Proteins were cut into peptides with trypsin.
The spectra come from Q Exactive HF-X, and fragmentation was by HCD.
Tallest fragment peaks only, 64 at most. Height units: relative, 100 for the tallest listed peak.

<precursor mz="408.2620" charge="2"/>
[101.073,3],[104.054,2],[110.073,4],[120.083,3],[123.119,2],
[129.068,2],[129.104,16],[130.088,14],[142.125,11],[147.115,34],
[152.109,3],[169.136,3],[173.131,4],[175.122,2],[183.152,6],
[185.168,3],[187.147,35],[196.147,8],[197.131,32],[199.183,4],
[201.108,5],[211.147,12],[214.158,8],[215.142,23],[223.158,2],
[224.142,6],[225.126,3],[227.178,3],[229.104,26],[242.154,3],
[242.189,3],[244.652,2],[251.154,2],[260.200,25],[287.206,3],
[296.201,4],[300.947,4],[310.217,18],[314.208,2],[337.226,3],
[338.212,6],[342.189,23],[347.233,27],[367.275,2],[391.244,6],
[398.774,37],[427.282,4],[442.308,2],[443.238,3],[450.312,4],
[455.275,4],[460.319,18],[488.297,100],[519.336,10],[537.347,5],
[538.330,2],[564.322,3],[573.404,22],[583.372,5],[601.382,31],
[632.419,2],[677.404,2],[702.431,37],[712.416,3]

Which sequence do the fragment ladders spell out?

For precursor m/z 408.2620 and charge 2+: neutral mass 814.509 Da.

Reading the y ions from the C-terminus, with water plus a proton (19.018) as the start:
y1 147.115: +128.097 = K
y2 260.200: +113.085 = L/I
y3 391.244: +131.044 = M
y4 488.297: +97.053 = P
y5 601.382: +113.085 = L/I
y6 702.431: +101.049 = T
From the last y ion to the intact peptide (MH+): 113.09 = L/I

Peptide match ITIPMIK; calc. mass 814.499 Da. The steps do not tell L from I, so the letters chosen there are not shown by the ladders.

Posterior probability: 0.98
Peak labels: imm M = 104.05, y1-H2O = 129.10, y1-NH3 = 130.09, y1 = 147.12, int IP-CO = 183.15, a2 = 187.15, b2-H2O = 197.13, int PM-CO = 201.11, int IP = 211.15, b2 = 215.14, int PM = 229.10, y2-H2O = 242.19, y4^2 = 244.65, y2 = 260.20, b3-H2O = 310.22, int IPM = 342.19, y3 = 391.24, int TIPM = 443.24, int IPMI = 455.28, y4 = 488.30, y5 = 601.38, y6 = 702.43